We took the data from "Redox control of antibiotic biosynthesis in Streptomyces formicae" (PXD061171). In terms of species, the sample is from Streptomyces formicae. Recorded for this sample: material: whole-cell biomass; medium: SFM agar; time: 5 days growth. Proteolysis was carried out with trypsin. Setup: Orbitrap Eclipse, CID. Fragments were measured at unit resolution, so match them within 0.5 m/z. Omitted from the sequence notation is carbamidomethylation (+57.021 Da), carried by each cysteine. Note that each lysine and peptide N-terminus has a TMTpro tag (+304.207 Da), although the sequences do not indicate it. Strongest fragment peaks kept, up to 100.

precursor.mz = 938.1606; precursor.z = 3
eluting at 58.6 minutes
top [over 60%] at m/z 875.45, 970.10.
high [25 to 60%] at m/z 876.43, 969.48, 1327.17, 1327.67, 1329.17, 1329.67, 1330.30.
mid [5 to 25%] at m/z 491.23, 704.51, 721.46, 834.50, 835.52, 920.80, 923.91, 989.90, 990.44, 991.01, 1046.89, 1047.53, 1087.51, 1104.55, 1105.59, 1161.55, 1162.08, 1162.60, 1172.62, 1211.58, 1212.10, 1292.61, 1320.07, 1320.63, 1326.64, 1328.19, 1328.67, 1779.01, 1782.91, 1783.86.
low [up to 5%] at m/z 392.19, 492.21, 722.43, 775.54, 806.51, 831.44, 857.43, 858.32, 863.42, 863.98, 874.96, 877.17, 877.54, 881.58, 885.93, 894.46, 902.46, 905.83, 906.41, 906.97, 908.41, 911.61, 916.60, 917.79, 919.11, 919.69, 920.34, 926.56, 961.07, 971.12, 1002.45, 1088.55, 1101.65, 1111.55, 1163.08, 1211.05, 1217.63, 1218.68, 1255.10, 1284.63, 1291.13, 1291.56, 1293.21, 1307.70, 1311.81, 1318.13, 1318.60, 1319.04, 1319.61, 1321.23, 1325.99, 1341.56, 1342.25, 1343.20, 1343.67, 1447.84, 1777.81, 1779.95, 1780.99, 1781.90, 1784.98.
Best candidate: SVTEIPAGGTGPVVRPDGPTEGSTAR (almost certain)
Mods: only the fixed ones
Calculated mass: 2811.4687 Da
Share of listed intensity explained: 32%
Bond coverage: 7 of 25
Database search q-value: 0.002
Protein: Putative secreted protein (KY5_2480, A0A291Q7H2)
Species: Streptomyces formicae
Measured neutral mass: 2811.460 Da
Annotated peaks:
- b1, 392.19
- y5, 491.23
- y5 isotope, 492.21
- a5, 806.51
- b5, 834.50
- b5 isotope, 835.52
- y9-H2O, 857.43
- y9, 875.45
- y9 isotope, 876.43
- b17++, 969.48
- y21++, 989.90
- y10, 990.44
- y22++ or b19++, 1046.89
- y11, 1087.51
- y11 isotope, 1088.55
- y24++ or b21++, 1161.55
- y25++, 1211.58
- b10, 1217.63
- b10 isotope, 1218.68